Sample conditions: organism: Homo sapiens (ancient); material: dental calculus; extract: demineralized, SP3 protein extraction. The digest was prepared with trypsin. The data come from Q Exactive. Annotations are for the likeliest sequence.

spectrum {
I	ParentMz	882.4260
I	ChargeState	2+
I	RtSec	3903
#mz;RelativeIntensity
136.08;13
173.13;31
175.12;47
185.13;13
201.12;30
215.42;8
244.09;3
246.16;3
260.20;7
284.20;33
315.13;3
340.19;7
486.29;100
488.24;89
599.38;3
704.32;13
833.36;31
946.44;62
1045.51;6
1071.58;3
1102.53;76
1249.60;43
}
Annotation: 173.13: a2, 175.12: y1, 185.13: internal LA, 201.12: b2, 244.09: internal DQ, 315.13: internal ADQ, 488.24: y4, 704.32: y6, 833.36: y7, 946.44: y8, 1045.51: y9, 1102.53: y10, 1249.60: y11
Leading candidate: SLADQFGVIETDPTDR
Reliability: 99%
Modified residues: none | Molecular formula: C75H118N20O29 | Theoretical neutral mass: 1762.8374 Da | Cleavages seen: 9 of 15 | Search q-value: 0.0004 | Observed mass: 1762.837 Da | Residues whose order the peaks leave open: S1-L2, A3-Q5, T11-D12, P13-D15